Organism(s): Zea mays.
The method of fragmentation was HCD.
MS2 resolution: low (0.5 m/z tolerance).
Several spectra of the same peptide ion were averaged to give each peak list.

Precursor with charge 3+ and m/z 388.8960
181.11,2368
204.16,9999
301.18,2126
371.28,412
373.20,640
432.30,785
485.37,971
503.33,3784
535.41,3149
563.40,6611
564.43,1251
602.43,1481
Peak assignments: 181.11 = a2+, 204.16 = y2+, 301.18 = y3-H2O+, 373.20 = y4-NH3+, 432.30 = b5-H2O+, 485.37 = y5-H2O+, 503.33 = y5+, 563.40 = b6+, 564.43 = b6+ 13C, 602.43 = y6+
Sequences that fit:
- HALGAIVIAN(deam)GK (confidence 90%)
Chemical formula: C52H89N15O15 | Matched intensity: 89%